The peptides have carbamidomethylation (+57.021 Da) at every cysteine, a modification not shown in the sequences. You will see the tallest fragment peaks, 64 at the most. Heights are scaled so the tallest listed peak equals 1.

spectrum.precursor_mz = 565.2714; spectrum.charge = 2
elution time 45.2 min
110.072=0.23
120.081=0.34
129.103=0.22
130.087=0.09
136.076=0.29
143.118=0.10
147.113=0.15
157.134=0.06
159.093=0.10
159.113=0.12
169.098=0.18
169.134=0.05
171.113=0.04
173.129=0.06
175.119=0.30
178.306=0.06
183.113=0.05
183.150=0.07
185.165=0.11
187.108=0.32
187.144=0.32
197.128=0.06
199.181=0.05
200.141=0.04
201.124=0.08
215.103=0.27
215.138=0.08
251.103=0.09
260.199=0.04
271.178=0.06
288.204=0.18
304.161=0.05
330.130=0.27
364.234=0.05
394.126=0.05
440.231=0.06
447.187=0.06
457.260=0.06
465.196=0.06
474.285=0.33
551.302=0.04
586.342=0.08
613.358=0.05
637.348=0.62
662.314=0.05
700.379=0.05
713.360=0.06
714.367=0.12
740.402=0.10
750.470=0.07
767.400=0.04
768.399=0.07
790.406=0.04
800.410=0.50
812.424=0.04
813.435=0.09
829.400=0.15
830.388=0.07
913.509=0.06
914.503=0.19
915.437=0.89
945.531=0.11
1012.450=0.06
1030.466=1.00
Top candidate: VDDYYWLR
Reliability: 99%
Chemical formula: C54H72N12O15
Backbone bonds with an ion: 7 of 7
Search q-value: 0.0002
Neutral mass: 1128.528 Da
Interpreted peaks: 175.119 (y1); 288.204 (y2); 474.285 (y3); 637.348 (y4); 800.410 (y5); 915.437 (y6); 1030.466 (y7); 215.103 (b2); 330.130 (b3); 271.178 (y2-NH3); 457.260 (y3-NH3); 1012.450 (y7-H2O); 187.108 (a2); 394.126 (int. DDY); 136.076 (imm. Y); 159.093 (imm. W)

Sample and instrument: The proteins were cleaved with trypsin. Fragmentation was carried out by HCD, with Orbitrap Fusion Lumos as the instrument.